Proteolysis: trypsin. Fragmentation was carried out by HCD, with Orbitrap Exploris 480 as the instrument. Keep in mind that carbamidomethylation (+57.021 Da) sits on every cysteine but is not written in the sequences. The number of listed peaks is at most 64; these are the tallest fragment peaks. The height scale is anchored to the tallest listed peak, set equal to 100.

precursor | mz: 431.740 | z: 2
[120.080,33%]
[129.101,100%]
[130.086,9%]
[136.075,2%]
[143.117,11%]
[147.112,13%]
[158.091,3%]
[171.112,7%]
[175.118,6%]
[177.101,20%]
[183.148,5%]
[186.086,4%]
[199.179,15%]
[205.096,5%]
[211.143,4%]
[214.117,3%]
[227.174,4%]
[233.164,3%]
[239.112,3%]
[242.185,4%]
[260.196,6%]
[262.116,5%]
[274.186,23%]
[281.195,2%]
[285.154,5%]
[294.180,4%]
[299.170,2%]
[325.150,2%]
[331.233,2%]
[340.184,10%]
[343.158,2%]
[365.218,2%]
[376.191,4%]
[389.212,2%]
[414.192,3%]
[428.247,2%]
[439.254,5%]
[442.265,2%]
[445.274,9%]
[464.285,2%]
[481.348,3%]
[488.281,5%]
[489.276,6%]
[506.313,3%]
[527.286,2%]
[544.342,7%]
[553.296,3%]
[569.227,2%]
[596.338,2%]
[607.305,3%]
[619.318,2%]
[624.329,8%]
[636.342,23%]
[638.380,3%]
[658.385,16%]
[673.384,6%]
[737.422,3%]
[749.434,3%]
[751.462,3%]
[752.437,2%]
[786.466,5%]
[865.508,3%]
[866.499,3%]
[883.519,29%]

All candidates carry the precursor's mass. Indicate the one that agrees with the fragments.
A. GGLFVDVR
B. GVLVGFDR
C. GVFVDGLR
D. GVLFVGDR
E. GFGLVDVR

Candidate E: GFGLVDVR. The b and y ion matches total 4 for A, 1 for B, 1 for C, 1 for D and 7 for E.

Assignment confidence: confident
Peaks accounted for: 175.118 [y1], 274.186 [y2], 389.212 [y3], 488.281 [y4], 658.385 [y6], 205.096 [b2], 262.116 [b3], 158.091 [y1-17], 177.101 [a2], 120.080 [Imm-F]
Looks chimeric with: LGLKPLEVNAIK (3+, m/z 432.27): 147.112 [y1], 171.112 [b2], 260.196 [y2], 331.233 [y3], 445.274 [y4], 544.342 [y5], 673.384 [y6], 751.462 [b7], 786.466 [y7], 883.519 [y8]